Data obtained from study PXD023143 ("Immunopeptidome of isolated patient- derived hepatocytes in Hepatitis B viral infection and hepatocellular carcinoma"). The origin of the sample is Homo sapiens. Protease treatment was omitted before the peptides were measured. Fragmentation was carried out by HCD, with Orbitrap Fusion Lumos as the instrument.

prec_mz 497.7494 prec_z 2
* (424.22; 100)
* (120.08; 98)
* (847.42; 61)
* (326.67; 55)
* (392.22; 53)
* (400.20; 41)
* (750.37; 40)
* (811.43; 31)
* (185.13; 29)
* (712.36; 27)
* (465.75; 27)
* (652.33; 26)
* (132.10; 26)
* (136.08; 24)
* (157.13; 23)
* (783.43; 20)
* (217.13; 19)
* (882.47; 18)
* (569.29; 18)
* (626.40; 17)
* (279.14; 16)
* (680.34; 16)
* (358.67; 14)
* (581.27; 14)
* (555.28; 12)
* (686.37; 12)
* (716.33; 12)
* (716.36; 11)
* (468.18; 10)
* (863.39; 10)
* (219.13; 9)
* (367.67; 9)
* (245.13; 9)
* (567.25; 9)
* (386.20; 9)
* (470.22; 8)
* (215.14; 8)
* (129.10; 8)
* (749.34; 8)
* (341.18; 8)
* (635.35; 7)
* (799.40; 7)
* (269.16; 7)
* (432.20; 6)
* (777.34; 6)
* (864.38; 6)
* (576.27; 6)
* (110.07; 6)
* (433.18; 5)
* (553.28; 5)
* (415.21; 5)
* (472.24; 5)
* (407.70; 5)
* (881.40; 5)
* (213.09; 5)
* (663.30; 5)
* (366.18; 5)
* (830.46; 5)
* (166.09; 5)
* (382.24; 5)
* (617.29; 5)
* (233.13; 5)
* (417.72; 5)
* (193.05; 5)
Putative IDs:
1) FPDKEVM(ox)L (confident, 99%)
Molecular formula: C45H71N9O14S; Calculated monoisotopic mass: 993.4841 Da; Mass error: +0.1 ppm; Cleavages seen: 6 of 7; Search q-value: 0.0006; Protein's organism: Homo sapiens; Order taken from the database: K4-E5
Peaks accounted for:
* (424.22; 100) [y7++]
* (120.08; 98) [imm F]
* (847.42; 61) [y7]
* (326.67; 55) [unassigned]
* (392.22; 53) [y7-CH4SO++]
* (400.20; 41) [unassigned]
* (750.37; 40) [y6]
* (811.43; 31) [unassigned]
* (185.13; 29) [unassigned]
* (712.36; 27) [unassigned]
* (465.75; 27) [prec-CH4SO++]
* (652.33; 26) [unassigned]
* (132.10; 26) [y1]
* (136.08; 24) [unassigned]
* (157.13; 23) [unassigned]
* (783.43; 20) [y7-CH4SO]
* (217.13; 19) [a2]
* (882.47; 18) [unassigned]
* (569.29; 18) [PDKEV internal]
* (626.40; 17) [unassigned]
* (279.14; 16) [y2]
* (680.34; 16) [unassigned]
* (358.67; 14) [unassigned]
* (581.27; 14) [unassigned]
* (555.28; 12) [unassigned]
* (686.37; 12) [y6-CH4SO]
* (716.33; 12) [PDKEVM(ox) internal]
* (716.36; 11) [b6]
* (468.18; 10) [unassigned]
* (863.39; 10) [b7]
* (219.13; 9) [unassigned]
* (367.67; 9) [unassigned]
* (245.13; 9) [b2]
* (567.25; 9) [unassigned]
* (386.20; 9) [unassigned]
* (470.22; 8) [PDKE internal]
* (215.14; 8) [y2-CH4SO]
* (129.10; 8) [unassigned]
* (749.34; 8) [unassigned]
* (341.18; 8) [PDK internal]
* (635.35; 7) [y5]
* (799.40; 7) [b7-CH4SO]
* (269.16; 7) [unassigned]
* (432.20; 6) [b7++]
* (777.34; 6) [unassigned]
* (864.38; 6) [unassigned]
* (576.27; 6) [unassigned]
* (110.07; 6) [unassigned]
* (433.18; 5) [unassigned]
* (553.28; 5) [unassigned]
* (415.21; 5) [y7-H2O++]
* (472.24; 5) [DKEV internal]
* (407.70; 5) [unassigned]
* (881.40; 5) [unassigned]
* (213.09; 5) [unassigned]
* (663.30; 5) [unassigned]
* (366.18; 5) [unassigned]
* (830.46; 5) [unassigned]
* (166.09; 5) [unassigned]
* (382.24; 5) [unassigned]
* (617.29; 5) [b5]
* (233.13; 5) [unassigned]
* (417.72; 5) [unassigned]
* (193.05; 5) [unassigned]